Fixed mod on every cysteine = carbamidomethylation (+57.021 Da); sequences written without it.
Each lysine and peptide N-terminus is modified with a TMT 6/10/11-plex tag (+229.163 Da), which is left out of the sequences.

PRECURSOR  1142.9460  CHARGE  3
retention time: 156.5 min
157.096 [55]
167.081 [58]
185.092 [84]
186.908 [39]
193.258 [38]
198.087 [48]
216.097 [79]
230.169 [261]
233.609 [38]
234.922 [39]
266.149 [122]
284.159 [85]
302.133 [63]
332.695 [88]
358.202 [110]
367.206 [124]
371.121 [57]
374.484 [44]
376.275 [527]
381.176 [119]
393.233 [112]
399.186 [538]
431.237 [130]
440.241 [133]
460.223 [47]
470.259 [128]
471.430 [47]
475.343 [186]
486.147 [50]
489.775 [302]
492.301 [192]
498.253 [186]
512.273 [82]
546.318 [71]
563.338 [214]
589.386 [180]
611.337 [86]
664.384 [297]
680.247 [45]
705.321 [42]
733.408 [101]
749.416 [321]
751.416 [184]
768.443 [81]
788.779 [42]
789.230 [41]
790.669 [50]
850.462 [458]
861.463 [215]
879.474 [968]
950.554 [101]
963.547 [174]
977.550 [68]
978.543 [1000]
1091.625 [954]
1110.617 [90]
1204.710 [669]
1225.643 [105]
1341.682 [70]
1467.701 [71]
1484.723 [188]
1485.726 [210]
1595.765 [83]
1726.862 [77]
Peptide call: YVATSQVLLPSVDVLQGSDDFLTCNVK (very high)
PTMs: only the fixed ones; Molecular formula: C147[13C]8H250N34[15N]2O48S; Theoretical neutral mass: 3425.8158 Da; Explained intensity: 81%; Cleavages seen: 18 of 26; Protein match: Ig-like domain-containing protein (A0ABI7Y275); Taxon: Felis catus; Precursor neutral mass: 3425.816 Da
Fragment assignments: internal PS-CO (157.096), internal PS-H2O (167.081), internal PS (185.092), internal SQ-H2O (198.087), internal SQ (216.097), tag ion (230.169), internal PSV-H2O (266.149), internal PSV (284.159), internal SVD (302.133), y1 (376.275), b1 (393.233), internal PSVD (399.186), y2 (475.343), b2 (492.301), internal PSVDV (498.253), b3 (563.338), y3 (589.386), internal PSVDVL (611.337), b4 (664.384), b5-H2O (733.408), y4 (749.416), b5 (751.416), y5 (850.462), b6-H2O (861.463), b6 (879.474), a7 (950.554), y6 (963.547), b7 (978.543), b8 (1091.625), y7 (1110.617), b9 (1204.710), y8 (1225.643), y11-NH3 (1467.701), y11 (1484.723), y11 iso1 (1485.726), y12-NH3 (1595.765)

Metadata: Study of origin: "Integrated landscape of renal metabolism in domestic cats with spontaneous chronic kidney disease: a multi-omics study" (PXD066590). Species of origin: Felis catus. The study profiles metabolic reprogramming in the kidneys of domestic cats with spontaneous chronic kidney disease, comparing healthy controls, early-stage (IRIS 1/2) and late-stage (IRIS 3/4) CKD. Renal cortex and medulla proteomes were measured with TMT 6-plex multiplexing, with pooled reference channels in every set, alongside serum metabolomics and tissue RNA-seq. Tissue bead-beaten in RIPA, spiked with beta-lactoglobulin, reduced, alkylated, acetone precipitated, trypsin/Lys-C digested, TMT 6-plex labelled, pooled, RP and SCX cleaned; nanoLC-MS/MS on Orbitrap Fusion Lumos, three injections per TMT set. Experimental condition: material: kidney cortex. Proteolytic enzyme: trypsin. Instrument = Orbitrap Fusion Lumos.